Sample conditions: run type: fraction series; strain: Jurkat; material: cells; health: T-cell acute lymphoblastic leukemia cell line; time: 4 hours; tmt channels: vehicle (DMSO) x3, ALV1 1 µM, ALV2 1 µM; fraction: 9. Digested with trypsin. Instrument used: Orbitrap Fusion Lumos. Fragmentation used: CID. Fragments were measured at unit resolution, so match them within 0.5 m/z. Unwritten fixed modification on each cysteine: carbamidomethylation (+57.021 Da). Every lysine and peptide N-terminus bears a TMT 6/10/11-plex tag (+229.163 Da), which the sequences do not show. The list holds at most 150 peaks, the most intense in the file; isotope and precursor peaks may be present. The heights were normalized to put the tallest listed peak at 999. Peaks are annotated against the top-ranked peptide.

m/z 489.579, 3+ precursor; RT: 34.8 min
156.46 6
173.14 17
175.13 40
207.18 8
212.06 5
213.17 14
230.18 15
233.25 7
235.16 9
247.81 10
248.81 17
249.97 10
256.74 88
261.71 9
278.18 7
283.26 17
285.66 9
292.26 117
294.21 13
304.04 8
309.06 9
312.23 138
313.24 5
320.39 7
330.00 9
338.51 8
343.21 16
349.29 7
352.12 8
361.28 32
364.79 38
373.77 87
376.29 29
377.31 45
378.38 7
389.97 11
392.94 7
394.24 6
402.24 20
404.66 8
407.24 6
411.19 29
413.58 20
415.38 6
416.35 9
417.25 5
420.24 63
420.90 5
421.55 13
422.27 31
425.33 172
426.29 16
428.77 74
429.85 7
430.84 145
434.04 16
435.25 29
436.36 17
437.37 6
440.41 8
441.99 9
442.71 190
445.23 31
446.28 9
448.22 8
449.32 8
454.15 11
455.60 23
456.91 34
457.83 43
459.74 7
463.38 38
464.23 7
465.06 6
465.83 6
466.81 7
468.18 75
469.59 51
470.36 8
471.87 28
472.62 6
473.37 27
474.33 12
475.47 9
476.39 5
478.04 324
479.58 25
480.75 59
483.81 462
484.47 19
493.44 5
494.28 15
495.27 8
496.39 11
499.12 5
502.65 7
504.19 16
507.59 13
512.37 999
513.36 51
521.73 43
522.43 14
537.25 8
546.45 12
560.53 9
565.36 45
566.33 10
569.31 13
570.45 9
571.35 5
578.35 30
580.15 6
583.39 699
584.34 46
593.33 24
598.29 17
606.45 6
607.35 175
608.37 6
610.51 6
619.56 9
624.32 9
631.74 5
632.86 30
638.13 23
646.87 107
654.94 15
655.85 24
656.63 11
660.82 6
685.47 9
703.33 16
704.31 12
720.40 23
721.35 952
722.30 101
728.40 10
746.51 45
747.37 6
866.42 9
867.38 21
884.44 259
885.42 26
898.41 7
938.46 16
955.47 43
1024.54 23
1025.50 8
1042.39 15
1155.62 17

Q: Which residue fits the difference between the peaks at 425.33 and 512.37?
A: The peaks are 87.04 apart, matching serine (S) with residue mass 87.03.

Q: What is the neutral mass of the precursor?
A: Computed: 1465.715 Da. Method: (m/z − 1.00728) × 3.

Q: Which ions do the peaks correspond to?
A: 512.37 y4, 721.35 b4, 583.39 y5, 483.81 p-18^3+, 478.04 b6^2+, 884.44 b5, 442.71 b5^2+, 607.35 b3, 425.33 y3, 430.84 y7^2+, 312.23 y2, 292.26 y5^2+, 646.87 b9^2+, 722.30 b4 13C, 256.74 y4^2+, 373.77 y6^2+, 513.36 y4 13C, 584.34 y5 13C, 565.36 y5-18, 377.31 b1, 746.51 y6, 521.73 b7^2+, 955.47 b6, 175.13 y1, 578.35 b8^2+, 885.42 b5 13C, 1024.54 b7-18, 867.38 b5-17, 426.29 y3 13C, 566.33 y5-18 13C, 1025.50 b7-18 13C, 378.38 b1 13C, 747.37 y6 13C, 608.37 b3 13C

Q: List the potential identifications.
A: FDDNYASLHR
Posterior probability: 0.99

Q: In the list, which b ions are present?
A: b1, b3, b4, b5, b6, b7, b8 and b9.

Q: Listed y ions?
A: y1, y2, y3, y4, y5, y6 and y7.

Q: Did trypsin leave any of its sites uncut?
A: No.

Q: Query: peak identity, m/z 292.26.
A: It is y5^2+ at m/z 292.26: the last 5 residues (ASLHR), charge 2+.